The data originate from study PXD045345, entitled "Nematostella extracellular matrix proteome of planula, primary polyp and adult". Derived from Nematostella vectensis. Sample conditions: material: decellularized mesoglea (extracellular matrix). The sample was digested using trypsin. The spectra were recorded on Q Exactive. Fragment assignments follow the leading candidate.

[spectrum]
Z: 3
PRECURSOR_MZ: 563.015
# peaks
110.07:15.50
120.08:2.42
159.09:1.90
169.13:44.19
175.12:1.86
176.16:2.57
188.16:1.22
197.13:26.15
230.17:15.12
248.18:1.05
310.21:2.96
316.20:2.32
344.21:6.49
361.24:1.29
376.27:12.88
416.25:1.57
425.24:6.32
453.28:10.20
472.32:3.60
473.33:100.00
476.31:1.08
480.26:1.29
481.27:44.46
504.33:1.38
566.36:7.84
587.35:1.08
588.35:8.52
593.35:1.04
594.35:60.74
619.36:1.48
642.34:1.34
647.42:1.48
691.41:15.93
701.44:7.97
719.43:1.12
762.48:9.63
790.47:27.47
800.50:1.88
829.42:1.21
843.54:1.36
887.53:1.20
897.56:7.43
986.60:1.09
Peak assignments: 376.27 = y1+ | 473.33 = y2+ | 588.35 = y3+ | 701.44 = y4+ | 800.50 = y5+ | 897.56 = y6+ | 344.21 = b1+ | 481.27 = b2+ | 594.35 = b3+ | 691.41 = b4+ | 790.47 = b5+ | 887.53 = b6+ | 986.60 = b7+ | 453.28 = a2+ | 566.36 = a3+ | 762.48 = a5+ | 169.13 = PV-CO internal | 197.13 = PV internal | 310.21 = LPV internal | 425.24 = PVID internal | 110.07 = H immonium | 230.17 = whole tag
Candidates, best first:
  [TMT6plex]-NHLPVPVIDPK[TMT6plex], confident, 99%
PTMs: a TMT 6/10/11-plex tag on the N-terminus and a TMT 6/10/11-plex tag on K11 | Calculated monoisotopic mass: 1686.0234 Da | Share of listed intensity explained: 93% | Cleavages seen: 10 of 10 | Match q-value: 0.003 | Protein match: sulfite oxidase (NEMVEDRAFT_v1g228729, A7RTU7) | Protein positions: 136-146 | Organism: Nematostella vectensis | Precursor neutral mass: 1686.023 Da